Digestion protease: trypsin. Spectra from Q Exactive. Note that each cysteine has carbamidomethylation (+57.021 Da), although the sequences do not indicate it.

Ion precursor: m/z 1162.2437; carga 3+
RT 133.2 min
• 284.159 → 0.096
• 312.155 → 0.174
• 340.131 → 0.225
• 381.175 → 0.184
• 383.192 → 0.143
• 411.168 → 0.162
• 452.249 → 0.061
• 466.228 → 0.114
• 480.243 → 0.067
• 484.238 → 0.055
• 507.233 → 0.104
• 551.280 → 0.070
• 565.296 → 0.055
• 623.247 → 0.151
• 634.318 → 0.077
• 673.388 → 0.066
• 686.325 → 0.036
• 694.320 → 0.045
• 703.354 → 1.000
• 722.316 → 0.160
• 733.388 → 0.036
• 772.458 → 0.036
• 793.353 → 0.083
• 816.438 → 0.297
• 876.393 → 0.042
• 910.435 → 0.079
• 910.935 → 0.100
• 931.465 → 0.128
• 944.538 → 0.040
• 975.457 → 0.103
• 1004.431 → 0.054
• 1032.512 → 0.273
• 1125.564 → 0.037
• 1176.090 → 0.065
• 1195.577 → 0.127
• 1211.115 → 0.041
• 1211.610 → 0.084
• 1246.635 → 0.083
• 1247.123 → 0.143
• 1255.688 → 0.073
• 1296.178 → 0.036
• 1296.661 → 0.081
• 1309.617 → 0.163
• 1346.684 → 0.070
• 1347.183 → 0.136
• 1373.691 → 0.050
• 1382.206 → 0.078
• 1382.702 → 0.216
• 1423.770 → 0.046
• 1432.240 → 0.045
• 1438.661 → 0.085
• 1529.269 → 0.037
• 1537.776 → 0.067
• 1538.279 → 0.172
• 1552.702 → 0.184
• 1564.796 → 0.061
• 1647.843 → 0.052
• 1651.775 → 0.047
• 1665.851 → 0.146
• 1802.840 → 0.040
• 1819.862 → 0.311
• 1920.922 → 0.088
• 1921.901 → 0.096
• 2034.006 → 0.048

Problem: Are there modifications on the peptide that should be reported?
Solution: Reportable modification: yes; cyclisation to pyroglutamate on the N-terminus.

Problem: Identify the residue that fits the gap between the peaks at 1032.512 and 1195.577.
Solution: Measured gap 163.065 versus residue mass 163.063: a match to tyrosine (Y).

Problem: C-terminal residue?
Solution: R = arginine.

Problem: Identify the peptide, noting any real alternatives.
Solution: [-17.0265]-QMPAPDVATVAATSKLTPAVNENYTDIPVSNMR [99%]

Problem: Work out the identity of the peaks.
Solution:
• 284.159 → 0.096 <internal-PVS>
• 312.155 → 0.174 <internal-PDV>
• 340.131 → 0.225 <b3>
• 381.175 → 0.184 <internal-PAPD>
• 383.192 → 0.143 <internal-APDV>
• 411.168 → 0.162 <b4>
• 452.249 → 0.061 <none>
• 466.228 → 0.114 <none>
• 480.243 → 0.067 <internal-PAPDV>
• 484.238 → 0.055 <internal-PDVAT>
• 507.233 → 0.104 <y4>
• 551.280 → 0.070 <internal-PAPDVA>
• 565.296 → 0.055 <none>
• 623.247 → 0.151 <b6>
• 634.318 → 0.077 <none>
• 673.388 → 0.066 <none>
• 686.325 → 0.036 <y6-NH3>
• 694.320 → 0.045 <a7>
• 703.354 → 1.000 <y6>
• 722.316 → 0.160 <b7>
• 733.388 → 0.036 <none>
• 772.458 → 0.036 <none>
• 793.353 → 0.083 <b8>
• 816.438 → 0.297 <y7>
• 876.393 → 0.042 <b9-H2O>
• 910.435 → 0.079 <y16++>
• 910.935 → 0.100 <y16++ isotope>
• 931.465 → 0.128 <y8>
• 944.538 → 0.040 <none>
• 975.457 → 0.103 <b10-H2O>
• 1004.431 → 0.054 <none>
• 1032.512 → 0.273 <y9>
• 1125.564 → 0.037 <none>
• 1176.090 → 0.065 <none>
• 1195.577 → 0.127 <y10>
• 1211.115 → 0.041 <y22++>
• 1211.610 → 0.084 <y22++ isotope>
• 1246.635 → 0.083 <y23++>
• 1247.123 → 0.143 <none>
• 1255.688 → 0.073 <none>
• 1296.178 → 0.036 <none>
• 1296.661 → 0.081 <none>
• 1309.617 → 0.163 <y11>
• 1346.684 → 0.070 <y25++>
• 1347.183 → 0.136 <y25++ isotope>
• 1373.691 → 0.050 <y26-NH3++>
• 1382.206 → 0.078 <y26++>
• 1382.702 → 0.216 <y26++ isotope>
• 1423.770 → 0.046 <none>
• 1432.240 → 0.045 <none>
• 1438.661 → 0.085 <y12>
• 1529.269 → 0.037 <y29-NH3++>
• 1537.776 → 0.067 <y29++>
• 1538.279 → 0.172 <y29++ isotope>
• 1552.702 → 0.184 <y13>
• 1564.796 → 0.061 <b16>
• 1647.843 → 0.052 <b17-H2O>
• 1651.775 → 0.047 <y14>
• 1665.851 → 0.146 <b17>
• 1802.840 → 0.040 <y16-NH3>
• 1819.862 → 0.311 <y16>
• 1920.922 → 0.088 <y17>
• 1921.901 → 0.096 <none>
• 2034.006 → 0.048 <y18>

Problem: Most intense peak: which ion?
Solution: At m/z 703.354: y6, corresponding to the last 6 residues (PVSNMR), charge 1+.

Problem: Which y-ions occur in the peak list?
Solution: y4, y6, y7, y8, y9, y10, y11, y12, y13, y14, y16, y17, y18, y22, y23, y25, y26 and y29.

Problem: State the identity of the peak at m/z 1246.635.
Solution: The signal at m/z 1246.635 corresponds to y23++, namely the last 23 residues (AATSKLTPAVNENYTDIPVSNMR), charge 2+.

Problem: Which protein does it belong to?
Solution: dihydrolipoyllysine-residue acetyltransferase (ECC02_005820, A0A7J6Y4U5, Trypanosoma cruzi), residues 214 to 246; number of other genes with the same peptide: 1.